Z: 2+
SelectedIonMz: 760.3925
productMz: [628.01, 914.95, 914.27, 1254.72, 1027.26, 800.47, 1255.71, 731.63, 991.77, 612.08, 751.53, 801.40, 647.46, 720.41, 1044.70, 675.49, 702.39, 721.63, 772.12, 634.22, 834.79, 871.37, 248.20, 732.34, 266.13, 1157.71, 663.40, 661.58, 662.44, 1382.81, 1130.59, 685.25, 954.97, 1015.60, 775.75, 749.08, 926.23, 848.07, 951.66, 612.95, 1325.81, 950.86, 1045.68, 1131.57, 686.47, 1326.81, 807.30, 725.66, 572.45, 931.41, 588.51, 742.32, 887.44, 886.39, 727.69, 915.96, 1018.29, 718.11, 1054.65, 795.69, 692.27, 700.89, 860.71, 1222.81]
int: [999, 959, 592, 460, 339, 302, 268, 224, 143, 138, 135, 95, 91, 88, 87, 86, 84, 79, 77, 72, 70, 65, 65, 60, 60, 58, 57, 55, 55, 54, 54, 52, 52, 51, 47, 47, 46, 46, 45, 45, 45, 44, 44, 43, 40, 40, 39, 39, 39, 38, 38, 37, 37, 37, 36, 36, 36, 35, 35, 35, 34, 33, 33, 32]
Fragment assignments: 886.39 (y8); 1157.71 (y11 +PSS); 1254.72 (y12 +P); 628.01 (y12++); 1325.81 (y13 +A); 663.40 (y13++); 1382.81 (y14 +G); 266.13 (b3 +HGA); 634.22 (b7); 248.20 (b3-H2O); 751.53 (precursor-H2O++); 1255.71 (y12 M+1); 1326.81 (y13 M+1)
Assignment: HGAPPSSEVLAAVER (fairly high)
PTMs: none
Backbone bonds with an ion: 5 of 14
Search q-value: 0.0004
From protein: Uncharacterized protein (CHLRE_07g357700v5, A0A2K3DLS7)
Observed mass: 1518.770 Da

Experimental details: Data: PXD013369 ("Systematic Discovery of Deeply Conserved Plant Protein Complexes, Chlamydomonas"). The biological source of the sample is Chlamydomonas reinhardtii. Experimental condition: run type: fraction series; strain: UTEX 2337 (cell wall-less); material: whole cells; extract: nuclear extract (CelLytic PN kit); method: size exclusion fractionation (BioSep-SEC-s4000), Orbitrap Fusion; fraction: 34. Protein digestion was performed with trypsin. Fragment tolerance: 0.5 m/z.